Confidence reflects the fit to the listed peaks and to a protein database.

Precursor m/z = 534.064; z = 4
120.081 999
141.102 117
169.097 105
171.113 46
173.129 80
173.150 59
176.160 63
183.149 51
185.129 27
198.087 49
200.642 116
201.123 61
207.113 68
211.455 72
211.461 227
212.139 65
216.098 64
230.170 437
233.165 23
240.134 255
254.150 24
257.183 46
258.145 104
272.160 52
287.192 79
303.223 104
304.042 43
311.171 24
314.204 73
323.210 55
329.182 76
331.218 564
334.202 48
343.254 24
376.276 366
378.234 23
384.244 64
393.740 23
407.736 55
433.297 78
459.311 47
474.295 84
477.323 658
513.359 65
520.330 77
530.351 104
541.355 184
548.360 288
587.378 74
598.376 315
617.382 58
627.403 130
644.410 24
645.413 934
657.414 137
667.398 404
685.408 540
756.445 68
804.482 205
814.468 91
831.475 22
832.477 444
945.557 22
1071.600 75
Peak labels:
  376.276 y1 +K[+229.1629]
  477.323 y2 +T
  548.360 y3 +A
  645.413 y4 +P
  323.210 y4²⁺
  331.218 b1 +[+229.1629]-T
  541.355 b3 +PI
  598.376 b4 +G
  685.408 b5 +S
  832.477 b6 +F
  945.557 b7 +L
  459.311 y2-H2O
  530.351 y3-H2O
  627.403 y4-H2O
  314.204 y4-H2O²⁺
  756.445 y5-NH3
  378.234 y5-H2O²⁺
  667.398 b5-H2O
  814.468 b6-H2O
  1071.600 b9-H2O
  303.223 a1
  513.359 a3
  657.414 a5
  804.482 a6
  141.102 internal PA-CO
  169.097 internal PA
  171.113 internal IG
  173.129 internal SL-CO
  185.129 internal LA
  198.087 internal SQ-H2O
  201.123 internal SL
  216.098 internal SQ
  240.134 internal IGS-H2O
  254.150 internal SLA-H2O
  258.145 internal IGS
  272.160 internal SLA
  329.182 internal GSLA
  120.081 immonium F
  230.170 cleaved tag
Peptide: [+229.1629]-TPIGSFLGSLASQPATK[+229.1629], 99%
Intensity explained: 84% | Bond coverage: 10 of 16 | From protein: Acetyl-CoA acetyltransferase, mitochondrial (Acat1, Q8QZT1) | Position in protein: 47-63 | Residues whose order the peaks leave open: P2-I3, G8-Q13

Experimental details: The biological material was derived from Mus musculus. The sample: material: liver. The protein sample was treated with trypsin for digestion. Instrument = Q Exactive HF.